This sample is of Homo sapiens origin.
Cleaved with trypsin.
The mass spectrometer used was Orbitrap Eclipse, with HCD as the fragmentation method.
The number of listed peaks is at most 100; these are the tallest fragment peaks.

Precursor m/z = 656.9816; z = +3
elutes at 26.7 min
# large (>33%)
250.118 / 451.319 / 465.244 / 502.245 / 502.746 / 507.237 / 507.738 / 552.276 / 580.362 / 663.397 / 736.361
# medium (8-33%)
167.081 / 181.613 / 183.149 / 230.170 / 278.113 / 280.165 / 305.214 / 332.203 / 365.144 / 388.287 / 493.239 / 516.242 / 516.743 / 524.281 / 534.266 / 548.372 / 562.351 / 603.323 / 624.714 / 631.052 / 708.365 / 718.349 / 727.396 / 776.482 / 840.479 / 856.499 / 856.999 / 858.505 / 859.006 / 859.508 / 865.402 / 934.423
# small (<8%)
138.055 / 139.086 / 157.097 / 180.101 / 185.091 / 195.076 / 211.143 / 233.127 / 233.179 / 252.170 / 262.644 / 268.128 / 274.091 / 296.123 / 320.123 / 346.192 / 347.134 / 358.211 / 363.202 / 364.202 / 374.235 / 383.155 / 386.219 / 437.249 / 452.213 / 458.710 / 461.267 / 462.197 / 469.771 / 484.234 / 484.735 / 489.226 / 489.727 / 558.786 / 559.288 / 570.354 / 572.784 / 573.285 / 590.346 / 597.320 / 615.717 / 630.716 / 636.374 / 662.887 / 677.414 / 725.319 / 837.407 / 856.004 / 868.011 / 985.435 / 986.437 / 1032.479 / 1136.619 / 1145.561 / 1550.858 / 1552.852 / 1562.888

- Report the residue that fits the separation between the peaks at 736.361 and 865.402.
  The gap is 129.041, which matches glutamate (E), residue mass 129.043.

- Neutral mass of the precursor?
  1967.923 Da, the result of (m/z minus 1.00728) times 3.

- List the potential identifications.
  [+304.2071]-C[+57.0215]SPSES[+79.9663]PLM[+15.9949]EK[+304.2071] (high)

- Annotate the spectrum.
  y1 451.32
y2 580.36
y3 727.40
y3 2+ 364.20
y4 840.48
b1 465.24
b2 552.28
b4 736.36
b5 865.40
y2-H2O 562.35
y3-CH4SO 663.40
y3-CH4SO 2+ 332.20
y4-CH4SO 776.48
b2-H2O 534.27
b4-H2O 718.35
b6-H3PO4 934.42
a1 437.25
a2 524.28
a4 708.37
a5 837.41
whole tag 305.21

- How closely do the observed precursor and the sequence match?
  The m/z calculates to 656.9816, so the error is 0.0 ppm.

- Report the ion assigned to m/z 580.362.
  That peak, m/z 580.362, is y2: the last 2 residues (EK), charge 1+.